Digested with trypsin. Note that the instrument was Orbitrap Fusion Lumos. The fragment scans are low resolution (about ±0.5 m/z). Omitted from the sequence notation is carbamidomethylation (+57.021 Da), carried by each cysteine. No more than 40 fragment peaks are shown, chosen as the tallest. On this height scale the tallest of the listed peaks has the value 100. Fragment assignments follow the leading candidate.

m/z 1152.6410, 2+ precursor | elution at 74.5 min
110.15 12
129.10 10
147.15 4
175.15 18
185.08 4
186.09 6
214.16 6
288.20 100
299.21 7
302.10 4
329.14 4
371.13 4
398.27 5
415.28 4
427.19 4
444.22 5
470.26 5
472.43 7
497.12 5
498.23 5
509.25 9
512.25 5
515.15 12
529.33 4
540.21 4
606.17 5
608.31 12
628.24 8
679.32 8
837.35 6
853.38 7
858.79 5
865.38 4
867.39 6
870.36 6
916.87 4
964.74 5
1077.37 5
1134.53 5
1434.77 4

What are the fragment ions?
{"y1": 147.15, "y4": 472.43, "y7": 837.35, "y13": 1434.77, "b2": 214.16, "b3": 329.14, "b4": 444.22, "b5": 515.15, "b6": 628.24, "b8": 870.36, "b16^2+": 867.39, "y1-18": 129.10, "b4-17": 427.19, "b5-18": 497.12, "b8-17": 853.38, "a2": 186.09, "immonium H": 110.15}

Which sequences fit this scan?
#1 NVDDALKNPNVTSVEHVIVLK | 0.90

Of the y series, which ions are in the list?
y1, y4, y7 and y13.

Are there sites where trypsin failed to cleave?
1, located after K7.

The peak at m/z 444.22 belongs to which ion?
m/z 444.22 is b4: the first 4 residues (NVDD), charge 1+.